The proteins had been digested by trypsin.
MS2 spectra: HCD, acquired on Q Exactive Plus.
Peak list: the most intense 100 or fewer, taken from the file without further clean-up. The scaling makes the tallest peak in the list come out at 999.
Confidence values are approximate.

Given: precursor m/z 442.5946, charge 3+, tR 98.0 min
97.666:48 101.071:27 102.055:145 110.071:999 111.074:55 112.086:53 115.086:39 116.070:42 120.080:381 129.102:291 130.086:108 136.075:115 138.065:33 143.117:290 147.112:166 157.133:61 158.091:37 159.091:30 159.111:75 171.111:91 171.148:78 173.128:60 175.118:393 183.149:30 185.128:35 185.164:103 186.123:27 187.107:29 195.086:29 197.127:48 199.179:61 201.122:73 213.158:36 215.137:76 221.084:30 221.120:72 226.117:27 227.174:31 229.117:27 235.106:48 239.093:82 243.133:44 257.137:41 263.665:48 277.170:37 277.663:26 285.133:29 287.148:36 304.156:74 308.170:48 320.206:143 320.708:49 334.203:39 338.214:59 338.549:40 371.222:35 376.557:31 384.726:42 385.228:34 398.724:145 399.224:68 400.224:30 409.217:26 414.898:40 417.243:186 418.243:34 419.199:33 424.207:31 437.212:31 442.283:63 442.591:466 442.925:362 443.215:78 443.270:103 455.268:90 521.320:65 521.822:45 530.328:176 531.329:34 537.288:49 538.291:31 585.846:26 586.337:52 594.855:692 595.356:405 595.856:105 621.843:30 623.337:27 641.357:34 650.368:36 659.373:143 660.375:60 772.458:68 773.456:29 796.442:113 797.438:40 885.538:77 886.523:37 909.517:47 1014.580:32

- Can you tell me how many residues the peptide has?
  A total of 10 residues.

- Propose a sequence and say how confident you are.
  HFRLLEILER (prob. 0.99)

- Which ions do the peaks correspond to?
  110.071 immonium H; 594.855 y9^2+; 442.591 prec^3+; 595.356 y9^2+ isotope; 175.118 y1; 120.080 immonium F; 442.925 prec^3+ isotope; 417.243 y3; 530.328 y4; 102.055 immonium E; 398.724 b6^2+; 659.373 y5; 796.442 b6; 595.856 y9^2+ 2nd isotope; 455.268 b7^2+; 885.538 y7; 215.137 int(LE-CO); 304.156 y2; 221.120 b3^2+; 399.224 b6^2+ isotope; 772.458 y6; 521.320 y8^2+; 199.179 int(LL-CO); 660.375 y5 isotope; 111.074 immonium H isotope; 112.086 immonium R-NH3; 586.337 y9-NH3^2+; 537.288 b4-NH3; 909.517 b7; 521.822 y8^2+ isotope; 243.133 int(LE); 257.137 a2; 797.438 b6 isotope; 334.203 b5^2+; 158.091 y1-NH3; 650.368 b5-NH3; 531.329 y4 isotope; 641.357 y5-H2O; 418.243 y3 isotope; 538.291 b4-NH3 isotope; 424.207 b3-NH3; 227.174 int(LL); 285.133 b2; 773.456 y6 isotope; 277.663 b4^2+; 585.846 y9-H2O^2+

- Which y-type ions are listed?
  y1, y2, y3, y4, y5, y6, y7, y8 and y9.

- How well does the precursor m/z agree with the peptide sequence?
  Since the calculated m/z is 442.5945, the error works out to +0.3 ppm.